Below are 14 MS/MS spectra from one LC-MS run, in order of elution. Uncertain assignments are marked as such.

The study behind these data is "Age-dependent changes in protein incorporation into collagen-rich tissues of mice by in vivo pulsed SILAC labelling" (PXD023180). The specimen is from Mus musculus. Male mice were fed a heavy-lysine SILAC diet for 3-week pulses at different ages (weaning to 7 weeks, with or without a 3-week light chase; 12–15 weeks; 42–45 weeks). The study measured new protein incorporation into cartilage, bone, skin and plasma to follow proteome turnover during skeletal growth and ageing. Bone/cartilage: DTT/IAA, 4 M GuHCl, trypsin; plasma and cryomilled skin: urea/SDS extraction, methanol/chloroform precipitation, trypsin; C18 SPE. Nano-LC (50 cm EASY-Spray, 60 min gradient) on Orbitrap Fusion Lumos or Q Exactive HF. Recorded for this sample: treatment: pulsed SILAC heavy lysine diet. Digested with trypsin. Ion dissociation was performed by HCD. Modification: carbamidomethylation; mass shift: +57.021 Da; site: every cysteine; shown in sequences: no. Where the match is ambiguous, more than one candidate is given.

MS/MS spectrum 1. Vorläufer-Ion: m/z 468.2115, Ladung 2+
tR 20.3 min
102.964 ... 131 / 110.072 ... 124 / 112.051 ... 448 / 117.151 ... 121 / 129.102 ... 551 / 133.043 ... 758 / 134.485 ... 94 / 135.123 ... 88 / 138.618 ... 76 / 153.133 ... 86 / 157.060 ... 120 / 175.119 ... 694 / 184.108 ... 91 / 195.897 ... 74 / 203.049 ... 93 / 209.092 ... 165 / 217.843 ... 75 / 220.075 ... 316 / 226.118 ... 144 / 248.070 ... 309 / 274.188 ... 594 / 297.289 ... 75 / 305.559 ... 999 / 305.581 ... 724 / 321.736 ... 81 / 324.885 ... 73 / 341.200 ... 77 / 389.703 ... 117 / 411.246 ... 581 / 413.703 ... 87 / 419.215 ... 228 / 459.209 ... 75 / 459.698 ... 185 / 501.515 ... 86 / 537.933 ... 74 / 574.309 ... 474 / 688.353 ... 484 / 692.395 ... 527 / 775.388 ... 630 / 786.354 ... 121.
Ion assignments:
a1	133.04
y1	175.12
y6	775.39
y2	274.19
y3	411.25
y5	688.35
y4	574.31
a2	220.08
b2	248.07
parent-NH3++	459.70
immonium H	110.07
parent-H2O++	459.21
Rank 1: CSNYHVR - 99%
Mods: only the fixed ones | Calculated monoisotopic mass: 934.4079 Da | Share of listed intensity explained: 48%

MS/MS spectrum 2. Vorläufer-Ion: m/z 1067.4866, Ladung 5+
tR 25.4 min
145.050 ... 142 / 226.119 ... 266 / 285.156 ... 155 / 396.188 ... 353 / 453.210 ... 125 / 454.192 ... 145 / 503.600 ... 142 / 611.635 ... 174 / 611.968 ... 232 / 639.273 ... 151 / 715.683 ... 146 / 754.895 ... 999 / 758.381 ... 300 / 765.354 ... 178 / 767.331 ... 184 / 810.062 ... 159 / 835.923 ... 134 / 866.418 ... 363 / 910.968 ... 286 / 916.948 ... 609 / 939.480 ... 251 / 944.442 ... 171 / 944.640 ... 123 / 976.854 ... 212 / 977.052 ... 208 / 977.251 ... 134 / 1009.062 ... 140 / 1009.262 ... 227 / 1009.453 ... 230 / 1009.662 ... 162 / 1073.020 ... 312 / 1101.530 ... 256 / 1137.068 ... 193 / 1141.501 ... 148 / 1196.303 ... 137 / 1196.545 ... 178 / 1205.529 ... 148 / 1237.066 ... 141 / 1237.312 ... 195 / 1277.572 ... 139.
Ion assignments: none
Rank 1: unassigned

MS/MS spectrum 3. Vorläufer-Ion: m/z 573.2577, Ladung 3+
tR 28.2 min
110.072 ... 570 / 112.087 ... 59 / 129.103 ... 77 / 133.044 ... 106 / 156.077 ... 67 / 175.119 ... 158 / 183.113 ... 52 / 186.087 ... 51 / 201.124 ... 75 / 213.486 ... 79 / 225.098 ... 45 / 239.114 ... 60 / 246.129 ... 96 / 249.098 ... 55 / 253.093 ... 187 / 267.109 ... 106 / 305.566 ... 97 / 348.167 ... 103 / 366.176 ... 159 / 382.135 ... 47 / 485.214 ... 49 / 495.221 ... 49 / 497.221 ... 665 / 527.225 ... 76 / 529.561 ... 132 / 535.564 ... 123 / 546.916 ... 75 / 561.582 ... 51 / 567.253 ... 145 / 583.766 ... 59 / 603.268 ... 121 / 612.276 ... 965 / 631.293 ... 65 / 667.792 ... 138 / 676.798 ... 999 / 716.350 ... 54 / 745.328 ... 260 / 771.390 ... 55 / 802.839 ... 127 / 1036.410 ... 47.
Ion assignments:
y10++	676.80
y9++	612.28
y11+++	497.22
immonium H	110.07
y11++	745.33
internal-DH	253.09
b3	366.18
y1	175.12
parent-H2O+++	567.25
y10-H2O++	667.79
y12++	802.84
y12+++	535.56
y4-NH3	603.27
immonium C(cam)	133.04
internal-HE	267.11
b3-H2O	348.17
y3++	246.13
y7++	527.23
a2	201.12
internal-HE-CO	239.11
y8++	583.77
immonium R-NH3	112.09
internal-HE-H2O	249.10
y5-NH3	716.35
b4	495.22
y7-NH3	1036.41
internal-DHE	382.14
internal-DH-CO	225.10
Rank 1: LDHEGICCIECRR - 99%
Mods: only the fixed ones | Calculated monoisotopic mass: 1716.7494 Da | Share of listed intensity explained: 87%

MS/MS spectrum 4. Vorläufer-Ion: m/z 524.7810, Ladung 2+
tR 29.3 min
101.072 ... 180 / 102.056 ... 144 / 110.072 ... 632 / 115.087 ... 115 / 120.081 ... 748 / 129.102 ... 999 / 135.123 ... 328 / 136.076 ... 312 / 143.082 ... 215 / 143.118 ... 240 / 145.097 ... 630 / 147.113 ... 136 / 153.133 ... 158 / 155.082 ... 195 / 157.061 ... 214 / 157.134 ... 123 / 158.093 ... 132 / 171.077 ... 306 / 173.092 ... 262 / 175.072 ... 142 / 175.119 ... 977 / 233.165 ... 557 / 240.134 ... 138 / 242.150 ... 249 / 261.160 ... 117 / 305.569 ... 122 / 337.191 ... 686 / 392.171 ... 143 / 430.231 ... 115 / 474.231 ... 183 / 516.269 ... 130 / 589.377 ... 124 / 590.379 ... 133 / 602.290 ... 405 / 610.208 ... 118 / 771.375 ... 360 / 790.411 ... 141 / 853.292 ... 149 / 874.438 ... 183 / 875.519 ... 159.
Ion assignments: none
Rank 1: no reliable match

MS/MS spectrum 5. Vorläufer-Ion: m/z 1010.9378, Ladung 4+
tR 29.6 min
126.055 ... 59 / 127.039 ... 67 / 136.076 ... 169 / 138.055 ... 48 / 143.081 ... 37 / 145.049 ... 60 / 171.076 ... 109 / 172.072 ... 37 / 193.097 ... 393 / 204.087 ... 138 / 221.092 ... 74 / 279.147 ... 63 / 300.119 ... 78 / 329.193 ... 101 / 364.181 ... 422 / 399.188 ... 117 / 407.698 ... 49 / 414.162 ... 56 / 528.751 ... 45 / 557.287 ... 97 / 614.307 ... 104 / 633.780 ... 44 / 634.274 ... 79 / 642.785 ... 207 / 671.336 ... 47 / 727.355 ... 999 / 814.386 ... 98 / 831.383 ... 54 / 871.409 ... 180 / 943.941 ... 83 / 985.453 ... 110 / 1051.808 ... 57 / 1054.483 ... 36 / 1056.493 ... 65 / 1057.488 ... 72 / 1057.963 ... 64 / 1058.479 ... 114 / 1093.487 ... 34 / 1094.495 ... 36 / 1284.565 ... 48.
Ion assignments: none
Rank 1: unknown

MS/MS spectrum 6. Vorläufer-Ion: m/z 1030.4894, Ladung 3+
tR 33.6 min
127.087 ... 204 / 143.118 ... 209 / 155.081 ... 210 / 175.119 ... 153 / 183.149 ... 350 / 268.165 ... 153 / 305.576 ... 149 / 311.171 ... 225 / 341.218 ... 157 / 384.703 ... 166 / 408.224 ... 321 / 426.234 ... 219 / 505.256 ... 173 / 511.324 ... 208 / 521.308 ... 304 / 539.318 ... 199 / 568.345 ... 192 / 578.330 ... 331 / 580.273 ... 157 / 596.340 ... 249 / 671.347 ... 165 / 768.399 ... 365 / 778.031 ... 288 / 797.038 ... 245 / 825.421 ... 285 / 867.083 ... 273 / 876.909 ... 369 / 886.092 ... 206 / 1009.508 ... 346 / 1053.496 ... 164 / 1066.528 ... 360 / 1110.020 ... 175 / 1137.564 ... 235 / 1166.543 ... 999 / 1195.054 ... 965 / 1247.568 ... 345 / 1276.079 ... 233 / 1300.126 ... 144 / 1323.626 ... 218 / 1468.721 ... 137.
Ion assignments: none
Rank 1: no peptide assigned

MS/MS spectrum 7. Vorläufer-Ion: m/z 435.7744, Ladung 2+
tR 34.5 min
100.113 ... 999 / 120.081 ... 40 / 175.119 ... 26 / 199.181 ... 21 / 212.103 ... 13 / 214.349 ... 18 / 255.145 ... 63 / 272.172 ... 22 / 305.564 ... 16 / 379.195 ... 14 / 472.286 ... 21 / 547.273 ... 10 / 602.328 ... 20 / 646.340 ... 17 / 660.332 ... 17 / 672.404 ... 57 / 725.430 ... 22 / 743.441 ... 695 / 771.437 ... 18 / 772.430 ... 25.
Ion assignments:
y1	175.12
Rank 1: VQILLER - 60%; else other - 40%

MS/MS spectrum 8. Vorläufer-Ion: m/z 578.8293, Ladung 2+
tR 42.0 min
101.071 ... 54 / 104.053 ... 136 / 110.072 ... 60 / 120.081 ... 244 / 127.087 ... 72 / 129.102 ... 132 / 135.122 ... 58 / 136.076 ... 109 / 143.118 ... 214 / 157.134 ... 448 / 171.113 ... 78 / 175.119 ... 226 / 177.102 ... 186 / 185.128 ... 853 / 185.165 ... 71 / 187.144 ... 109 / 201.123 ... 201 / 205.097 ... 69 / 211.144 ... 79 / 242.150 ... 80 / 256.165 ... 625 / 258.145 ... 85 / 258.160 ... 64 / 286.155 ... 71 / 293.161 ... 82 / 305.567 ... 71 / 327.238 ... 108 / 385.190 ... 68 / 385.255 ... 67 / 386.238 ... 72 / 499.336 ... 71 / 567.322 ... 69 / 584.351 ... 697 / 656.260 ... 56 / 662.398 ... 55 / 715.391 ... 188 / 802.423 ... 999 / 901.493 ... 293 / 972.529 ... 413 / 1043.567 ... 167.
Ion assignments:
y7	802.42
b2	185.13
y5	584.35
b3	256.17
a2	157.13
y9	972.53
y8	901.49
y1	175.12
internal-AV-CO	143.12
y6	715.39
y10	1043.57
immonium M	104.05
internal-AVS	258.15
internal-AAV	242.15
internal-AV	171.11
y5-NH3	567.32
immonium Q	101.07
Rank 1: IAAVSMPQALR - 99%
Mods: none | Calculated monoisotopic mass: 1155.6434 Da | Share of listed intensity explained: 72%

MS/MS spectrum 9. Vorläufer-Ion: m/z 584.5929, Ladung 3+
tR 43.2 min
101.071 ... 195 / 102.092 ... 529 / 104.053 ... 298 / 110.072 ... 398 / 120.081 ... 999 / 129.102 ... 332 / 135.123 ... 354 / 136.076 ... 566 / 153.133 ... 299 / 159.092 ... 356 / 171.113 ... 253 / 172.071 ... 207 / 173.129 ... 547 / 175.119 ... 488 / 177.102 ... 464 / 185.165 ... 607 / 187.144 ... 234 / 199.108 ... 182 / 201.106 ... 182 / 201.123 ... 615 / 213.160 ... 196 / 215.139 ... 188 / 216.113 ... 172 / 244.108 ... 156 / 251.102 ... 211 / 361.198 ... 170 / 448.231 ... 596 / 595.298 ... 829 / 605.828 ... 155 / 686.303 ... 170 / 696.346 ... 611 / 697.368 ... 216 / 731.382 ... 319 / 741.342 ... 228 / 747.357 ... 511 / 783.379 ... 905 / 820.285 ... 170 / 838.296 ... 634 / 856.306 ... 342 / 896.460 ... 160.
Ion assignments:
immonium F	120.08
y6	783.38
y4	595.30
b8-H2O	838.30
internal-SL	201.12
y5	696.35
y3	448.23
internal-SL-CO	173.13
y1	175.12
immonium H	110.07
immonium W	159.09
b8	856.31
immonium Q	101.07
y2	361.20
y7	896.46
Rank 1: EDHSQDGSLSTFSWR - 99%
Mods: none | Calculated monoisotopic mass: 1750.7547 Da | Share of listed intensity explained: 52%

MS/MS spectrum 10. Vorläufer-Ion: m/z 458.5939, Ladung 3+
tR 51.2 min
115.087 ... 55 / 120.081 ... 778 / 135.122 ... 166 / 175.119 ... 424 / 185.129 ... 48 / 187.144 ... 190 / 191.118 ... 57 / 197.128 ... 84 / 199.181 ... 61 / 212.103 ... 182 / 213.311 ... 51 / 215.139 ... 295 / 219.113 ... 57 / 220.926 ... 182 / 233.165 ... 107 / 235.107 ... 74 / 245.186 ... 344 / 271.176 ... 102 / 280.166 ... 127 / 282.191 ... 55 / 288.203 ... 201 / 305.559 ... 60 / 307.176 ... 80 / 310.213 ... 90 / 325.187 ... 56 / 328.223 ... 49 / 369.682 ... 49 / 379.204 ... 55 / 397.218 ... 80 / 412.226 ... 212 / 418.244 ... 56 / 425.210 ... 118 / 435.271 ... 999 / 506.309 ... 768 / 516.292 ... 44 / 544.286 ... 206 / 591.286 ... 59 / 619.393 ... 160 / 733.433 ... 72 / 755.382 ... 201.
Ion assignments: none
Rank 1: no reliable match

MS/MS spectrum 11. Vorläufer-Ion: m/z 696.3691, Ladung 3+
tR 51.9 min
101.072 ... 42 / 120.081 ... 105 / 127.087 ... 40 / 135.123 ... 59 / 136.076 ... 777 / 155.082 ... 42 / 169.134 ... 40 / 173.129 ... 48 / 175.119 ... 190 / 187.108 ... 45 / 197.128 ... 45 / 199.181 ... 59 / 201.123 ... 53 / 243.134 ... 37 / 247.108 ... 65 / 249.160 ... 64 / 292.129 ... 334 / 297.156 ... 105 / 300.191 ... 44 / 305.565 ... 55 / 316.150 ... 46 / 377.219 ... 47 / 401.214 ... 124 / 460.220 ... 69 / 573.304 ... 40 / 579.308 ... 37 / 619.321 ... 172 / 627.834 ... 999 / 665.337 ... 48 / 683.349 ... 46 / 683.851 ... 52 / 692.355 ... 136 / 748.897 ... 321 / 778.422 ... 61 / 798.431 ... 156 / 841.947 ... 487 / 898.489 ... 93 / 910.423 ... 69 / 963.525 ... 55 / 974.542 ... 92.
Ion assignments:
y10++	627.83
immonium Y	136.08
y14++	841.95
b3	292.13
y12++	748.90
y1	175.12
y10-NH3++	619.32
y13++	798.43
y11++	692.36
y3	401.21
immonium F	120.08
y15++	898.49
internal-LS	201.12
y11-H2O++ 13C	683.85
internal-LS-CO	173.13
y11-H2O++	683.35
internal-SV	187.11
internal-LSV	300.19
a2	101.07
b6-H2O	573.30
y9++	579.31
internal-LE	243.13
Rank 1: GAYLSVLEPPQFVREPER - 99%
Mods: none | Calculated monoisotopic mass: 2086.0847 Da | Share of listed intensity explained: 80%

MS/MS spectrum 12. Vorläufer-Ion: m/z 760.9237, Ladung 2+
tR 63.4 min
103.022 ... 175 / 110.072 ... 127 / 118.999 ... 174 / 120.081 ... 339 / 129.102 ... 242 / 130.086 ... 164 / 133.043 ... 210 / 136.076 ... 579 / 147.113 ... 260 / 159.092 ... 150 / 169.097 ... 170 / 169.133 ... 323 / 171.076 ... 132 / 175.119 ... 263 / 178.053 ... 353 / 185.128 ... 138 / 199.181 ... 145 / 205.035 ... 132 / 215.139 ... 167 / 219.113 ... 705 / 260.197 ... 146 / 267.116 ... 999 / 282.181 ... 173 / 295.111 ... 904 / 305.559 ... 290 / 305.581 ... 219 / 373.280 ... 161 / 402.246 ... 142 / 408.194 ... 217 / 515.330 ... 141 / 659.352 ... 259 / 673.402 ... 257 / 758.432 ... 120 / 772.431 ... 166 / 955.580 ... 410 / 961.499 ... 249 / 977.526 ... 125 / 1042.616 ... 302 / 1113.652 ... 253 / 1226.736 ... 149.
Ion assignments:
a2	267.12
b2	295.11
immonium Y	136.08
y9	955.58
y10	1042.62
y1	147.11
y11	1113.65
y1-H2O	129.10
b3	408.19
y1-NH3	130.09
y3	373.28
y12	1226.74
y2	260.20
internal-LA	185.13
Rank 1: YMLASPDVASILLK - 98%
Mods: none | Calculated monoisotopic mass: 1519.8320 Da | Share of listed intensity explained: 46%

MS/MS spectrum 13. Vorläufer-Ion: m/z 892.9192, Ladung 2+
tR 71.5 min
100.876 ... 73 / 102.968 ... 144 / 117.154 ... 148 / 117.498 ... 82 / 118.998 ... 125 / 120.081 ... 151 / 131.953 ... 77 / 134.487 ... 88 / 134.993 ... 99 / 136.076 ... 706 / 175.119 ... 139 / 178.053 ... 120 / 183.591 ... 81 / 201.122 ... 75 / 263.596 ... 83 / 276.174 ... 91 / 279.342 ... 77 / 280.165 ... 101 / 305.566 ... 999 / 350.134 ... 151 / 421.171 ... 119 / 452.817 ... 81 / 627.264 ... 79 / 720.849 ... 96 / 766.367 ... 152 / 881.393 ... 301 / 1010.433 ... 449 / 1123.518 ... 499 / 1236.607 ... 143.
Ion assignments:
immonium Y	136.08
y9	1123.52
y8	1010.43
y7	881.39
y6	766.37
b3	350.13
immonium F	120.08
y10	1236.61
y1	175.12
b4	421.17
Rank 1: ADYAQLLEDMQNAFR - 99%
Mods: none | Calculated monoisotopic mass: 1783.8199 Da | Share of listed intensity explained: 51%

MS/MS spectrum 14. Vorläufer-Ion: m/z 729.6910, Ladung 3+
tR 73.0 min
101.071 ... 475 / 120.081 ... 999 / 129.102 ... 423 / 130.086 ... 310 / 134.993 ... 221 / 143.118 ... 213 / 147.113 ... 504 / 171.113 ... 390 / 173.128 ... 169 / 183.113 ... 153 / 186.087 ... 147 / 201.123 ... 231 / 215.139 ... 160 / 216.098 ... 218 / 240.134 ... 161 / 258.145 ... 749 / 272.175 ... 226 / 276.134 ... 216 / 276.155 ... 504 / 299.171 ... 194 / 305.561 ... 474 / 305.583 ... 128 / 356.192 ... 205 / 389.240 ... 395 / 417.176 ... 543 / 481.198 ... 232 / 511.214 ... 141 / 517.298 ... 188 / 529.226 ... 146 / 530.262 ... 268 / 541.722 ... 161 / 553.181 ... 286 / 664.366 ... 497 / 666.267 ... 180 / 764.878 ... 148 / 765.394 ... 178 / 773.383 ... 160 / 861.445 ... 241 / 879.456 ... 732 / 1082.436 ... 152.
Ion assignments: none
Rank 1: unassigned